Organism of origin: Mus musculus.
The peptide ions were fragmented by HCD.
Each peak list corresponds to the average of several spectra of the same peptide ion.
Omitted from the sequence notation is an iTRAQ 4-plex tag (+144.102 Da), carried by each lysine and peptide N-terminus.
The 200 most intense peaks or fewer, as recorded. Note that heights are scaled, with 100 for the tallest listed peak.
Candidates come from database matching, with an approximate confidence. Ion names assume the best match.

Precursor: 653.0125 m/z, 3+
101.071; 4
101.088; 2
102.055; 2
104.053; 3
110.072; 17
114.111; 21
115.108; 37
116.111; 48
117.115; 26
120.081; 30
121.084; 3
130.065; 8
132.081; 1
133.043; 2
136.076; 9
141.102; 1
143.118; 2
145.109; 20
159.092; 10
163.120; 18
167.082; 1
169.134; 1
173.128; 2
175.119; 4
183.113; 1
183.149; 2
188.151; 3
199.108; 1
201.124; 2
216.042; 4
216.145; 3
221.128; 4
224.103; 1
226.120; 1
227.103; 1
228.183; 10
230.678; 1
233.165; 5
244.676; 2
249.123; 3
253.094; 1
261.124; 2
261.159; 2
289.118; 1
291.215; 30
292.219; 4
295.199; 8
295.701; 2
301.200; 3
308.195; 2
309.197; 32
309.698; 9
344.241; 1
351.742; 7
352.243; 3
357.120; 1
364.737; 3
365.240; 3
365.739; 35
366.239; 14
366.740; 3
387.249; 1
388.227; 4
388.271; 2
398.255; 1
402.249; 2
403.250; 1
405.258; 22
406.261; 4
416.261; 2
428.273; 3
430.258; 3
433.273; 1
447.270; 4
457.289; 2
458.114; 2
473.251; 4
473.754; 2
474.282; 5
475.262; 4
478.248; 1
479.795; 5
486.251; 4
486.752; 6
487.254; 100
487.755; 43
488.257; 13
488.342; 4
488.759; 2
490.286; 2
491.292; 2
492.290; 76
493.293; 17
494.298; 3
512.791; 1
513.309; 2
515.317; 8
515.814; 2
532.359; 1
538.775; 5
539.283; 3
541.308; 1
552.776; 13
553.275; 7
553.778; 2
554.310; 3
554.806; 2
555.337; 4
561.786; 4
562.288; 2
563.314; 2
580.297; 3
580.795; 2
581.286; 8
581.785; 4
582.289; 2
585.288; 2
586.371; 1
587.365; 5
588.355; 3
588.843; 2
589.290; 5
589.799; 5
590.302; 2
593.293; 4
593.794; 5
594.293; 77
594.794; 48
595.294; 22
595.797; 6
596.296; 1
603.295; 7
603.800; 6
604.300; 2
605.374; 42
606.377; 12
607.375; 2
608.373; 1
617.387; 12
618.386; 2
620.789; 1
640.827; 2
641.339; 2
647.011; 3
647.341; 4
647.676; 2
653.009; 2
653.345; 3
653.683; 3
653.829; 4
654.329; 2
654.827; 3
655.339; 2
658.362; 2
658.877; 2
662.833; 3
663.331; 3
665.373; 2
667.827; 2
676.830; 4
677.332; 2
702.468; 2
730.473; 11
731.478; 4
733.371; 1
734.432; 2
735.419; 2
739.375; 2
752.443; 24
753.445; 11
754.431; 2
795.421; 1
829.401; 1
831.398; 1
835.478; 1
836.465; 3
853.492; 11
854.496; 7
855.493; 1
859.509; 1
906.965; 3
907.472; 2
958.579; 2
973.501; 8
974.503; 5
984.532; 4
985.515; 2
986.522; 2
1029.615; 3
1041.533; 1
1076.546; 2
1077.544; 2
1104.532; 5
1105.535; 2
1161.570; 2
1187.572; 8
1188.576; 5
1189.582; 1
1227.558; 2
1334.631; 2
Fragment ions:
291.22	y1
405.26	y2
492.29	y3
605.37	y4
752.44	y5
853.49	y6
984.53	y7
1227.56	y8
216.15	b1
488.34	b2
244.68	b2(2+)
617.39	b3
309.20	b3(2+)
730.47	b4
365.74	b4(2+)
973.50	b5
487.25	b5(2+)
1104.53	b6
552.78	b6(2+)
603.30	b7(2+)
676.83	b8(2+)
733.37	b9(2+)
387.25	y2-H2O
474.28	y3-H2O
475.26	y3-NH3
587.37	y4-H2O
734.43	y5-H2O
735.42	y5-NH3
835.48	y6-H2O
836.47	y6-NH3
478.25	b5-H2O(2+)
1187.57	b7-H2O
594.29	b7-H2O(2+)
667.83	b8-H2O(2+)
188.15	a1
702.47	a4
1076.55	a6
647.01	precursor-H2O(3+)
653.01	precursor(3+)
173.13	internal-LS-CO
183.11	internal-LS-H2O
201.12	internal-LS
221.13	internal-TF-CO
233.17	internal-FL-CO
249.12	internal-TF
261.16	internal-FL
357.12	internal-IY(ph)
402.25	internal-KE
102.06	immonium E
104.05	immonium M
120.08	immonium F
136.08	immonium Y
216.04	immonium Y(ph)
145.11	cleaved tag
114.11	reporter ion
115.11	reporter ion
116.11	reporter ion
117.12	reporter ion
121.08	immonium F 13C
292.22	y1 13C
309.70	b3(2+) 13C
366.24	b4(2+) 13C
366.74	b4(2+) 13C2
403.25	internal-KE 13C
406.26	y2 13C
487.76	b5(2+) 13C
488.26	b5(2+) 13C2
488.76	b5(2+) 13C3
493.29	y3 13C
494.30	y3 13C2
553.28	b6(2+) 13C
553.78	b6(2+) 13C2
594.79	b7-H2O(2+) 13C
595.29	b7-H2O(2+) 13C2
595.80	b7-H2O(2+) 13C3
603.80	b7(2+) 13C
604.30	b7(2+) 13C2
606.38	y4 13C
607.38	y4 13C2
608.37	y4 13C3
618.39	b3 13C
647.34	precursor-H2O(3+) 13C
647.68	precursor-H2O(3+) 13C2
653.35	precursor(3+) 13C
653.68	precursor(3+) 13C2
677.33	b8(2+) 13C
731.48	b4 13C
753.45	y5 13C
854.50	y6 13C
855.49	y6 13C2
974.50	b5 13C
1077.54	a6 13C
1105.54	b6 13C
1188.58	b7-H2O 13C
1189.58	b7-H2O 13C2
Likeliest peptide: AKEIY(ph)MTFLSNK (0.99)
Matched intensity: 77%
Bond coverage: 11 of 11
Protein: Regulator of G-protein signaling 10 (Rgs10, Q9CQE5)
Protein positions: 90-101
Species: Mus musculus
Order not shown by the fragments: none